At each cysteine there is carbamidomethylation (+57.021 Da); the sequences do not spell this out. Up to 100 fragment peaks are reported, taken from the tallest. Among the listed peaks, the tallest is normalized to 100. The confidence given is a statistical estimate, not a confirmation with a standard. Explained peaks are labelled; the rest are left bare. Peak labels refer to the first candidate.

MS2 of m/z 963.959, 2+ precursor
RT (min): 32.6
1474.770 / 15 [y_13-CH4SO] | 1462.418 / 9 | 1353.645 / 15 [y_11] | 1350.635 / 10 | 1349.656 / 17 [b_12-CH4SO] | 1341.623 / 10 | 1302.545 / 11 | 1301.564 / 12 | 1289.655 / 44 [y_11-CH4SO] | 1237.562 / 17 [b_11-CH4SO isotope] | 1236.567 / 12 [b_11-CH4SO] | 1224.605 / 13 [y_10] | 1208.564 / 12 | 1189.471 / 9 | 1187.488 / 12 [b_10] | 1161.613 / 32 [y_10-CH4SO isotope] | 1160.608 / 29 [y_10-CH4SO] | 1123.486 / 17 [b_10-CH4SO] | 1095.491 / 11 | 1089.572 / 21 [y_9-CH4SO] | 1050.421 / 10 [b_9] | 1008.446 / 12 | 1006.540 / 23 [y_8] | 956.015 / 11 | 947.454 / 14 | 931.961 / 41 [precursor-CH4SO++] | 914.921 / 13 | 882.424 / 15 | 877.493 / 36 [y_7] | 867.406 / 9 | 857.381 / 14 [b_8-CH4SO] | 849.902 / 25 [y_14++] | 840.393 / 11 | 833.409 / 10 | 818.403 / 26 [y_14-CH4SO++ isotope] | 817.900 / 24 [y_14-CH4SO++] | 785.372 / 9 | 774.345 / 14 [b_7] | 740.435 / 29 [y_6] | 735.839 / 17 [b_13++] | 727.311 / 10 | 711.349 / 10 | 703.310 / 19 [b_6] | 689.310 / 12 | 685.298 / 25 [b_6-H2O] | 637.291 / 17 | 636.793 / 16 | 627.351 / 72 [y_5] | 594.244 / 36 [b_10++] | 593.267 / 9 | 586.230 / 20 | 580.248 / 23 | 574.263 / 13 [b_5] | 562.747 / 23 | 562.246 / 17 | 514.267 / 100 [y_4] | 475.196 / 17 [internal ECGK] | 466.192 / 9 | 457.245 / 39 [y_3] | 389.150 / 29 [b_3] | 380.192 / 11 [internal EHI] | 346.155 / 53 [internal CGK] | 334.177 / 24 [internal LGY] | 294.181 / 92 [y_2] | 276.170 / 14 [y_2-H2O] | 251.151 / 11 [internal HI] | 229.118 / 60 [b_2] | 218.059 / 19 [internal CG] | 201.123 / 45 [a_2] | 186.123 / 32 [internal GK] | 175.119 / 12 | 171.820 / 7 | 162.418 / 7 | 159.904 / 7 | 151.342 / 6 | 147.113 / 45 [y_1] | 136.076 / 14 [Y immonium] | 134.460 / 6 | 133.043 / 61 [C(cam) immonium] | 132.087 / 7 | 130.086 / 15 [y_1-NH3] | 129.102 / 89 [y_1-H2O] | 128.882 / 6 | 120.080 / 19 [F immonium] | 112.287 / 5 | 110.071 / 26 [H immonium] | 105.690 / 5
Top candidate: VECGKEAM(+15.99)EHILGYFK, high, 99%
Modifications: oxidation on M8
Monoisotopic mass: 1925.9016 Da
Backbone bonds with an ion: 13 of 15
Observed mass: 1925.903 Da
Residues whose order the peaks leave open: V1-E2, G4-K5

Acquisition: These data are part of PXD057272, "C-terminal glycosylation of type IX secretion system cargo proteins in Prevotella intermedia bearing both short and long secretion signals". The sample analysed here came from Prevotella intermedia ATCC 25611 = DSM 20706. Conditions of this sample: strain: ATCC 25611; medium: brain-heart infusion and tryptic soy broth with hemin, vitamin K and cysteine; time: 24 h growth. Cleaved with trypsin. Mass spectrometer: Orbitrap Fusion Lumos.